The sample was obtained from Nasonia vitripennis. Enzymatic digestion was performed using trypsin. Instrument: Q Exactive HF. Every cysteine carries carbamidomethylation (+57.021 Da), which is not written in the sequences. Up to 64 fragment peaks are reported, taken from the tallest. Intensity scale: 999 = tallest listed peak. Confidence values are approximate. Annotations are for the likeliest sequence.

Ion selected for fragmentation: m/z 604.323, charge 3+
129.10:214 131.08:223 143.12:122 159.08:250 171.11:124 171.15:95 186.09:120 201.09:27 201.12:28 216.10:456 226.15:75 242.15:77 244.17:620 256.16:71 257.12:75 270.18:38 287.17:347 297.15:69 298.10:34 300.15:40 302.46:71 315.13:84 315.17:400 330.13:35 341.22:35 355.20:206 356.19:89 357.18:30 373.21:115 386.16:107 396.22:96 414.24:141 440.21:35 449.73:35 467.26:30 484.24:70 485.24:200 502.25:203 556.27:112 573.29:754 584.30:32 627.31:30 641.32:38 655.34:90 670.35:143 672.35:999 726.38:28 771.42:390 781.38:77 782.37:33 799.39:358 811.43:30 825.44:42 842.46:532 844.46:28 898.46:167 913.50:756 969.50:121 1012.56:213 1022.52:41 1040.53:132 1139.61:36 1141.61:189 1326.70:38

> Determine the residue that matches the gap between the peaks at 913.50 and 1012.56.
The separation is 99.06, consistent with valine (V) at residue mass 99.07.

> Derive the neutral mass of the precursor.
The neutral mass is 1809.947 Da, from (m/z − 1.00728) × 3.

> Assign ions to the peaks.
* 244.17 = y2
* 373.21 = y3
* 502.25 = y4
* 573.29 = y5
* 672.35 = y6
* 771.42 = y7
* 842.46 = y8
* 913.50 = y9
* 1012.56 = y10
* 1141.61 = y11
* 159.08 = b2
* 216.10 = b3
* 315.17 = b4
* 414.24 = b5
* 670.35 = b8
* 799.39 = b9
* 898.46 = b10
* 969.50 = b11
* 1040.53 = b12
* 1139.61 = b13
* 129.10 = y1-H2O
* 226.15 = y2-H2O
* 355.20 = y3-H2O
* 484.24 = y4-H2O
* 825.44 = y8-NH3
* 297.15 = b4-H2O
* 396.22 = b5-H2O
* 467.26 = b6-H2O
* 781.38 = b9-H2O
* 782.37 = b9-NH3
* 1022.52 = b12-H2O
* 131.08 = a2
* 287.17 = a4
* 143.12 = int. VA-CO
* 171.11 = int. VA
* 186.09 = int. GQ
* 201.09 = int. AE
* 242.15 = int. VAA
* 256.16 = int. GVV
* 257.12 = int. AGQ
* 270.18 = int. VVA
* 300.15 = int. EVA
* 315.13 = int. GQE
* 341.22 = int. VAAV
* 356.19 = int. VAGQ
* 386.16 = int. AGQE

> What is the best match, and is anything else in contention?
SAGVVAGQEVAAVVAEEPK (near certain, 99%)

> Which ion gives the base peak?
The signal at m/z 672.35 corresponds to y6, namely the last 6 residues (VAEEPK), charge 1+.

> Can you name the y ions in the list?
y2, y3, y4, y5, y6, y7, y8, y9, y10 and y11.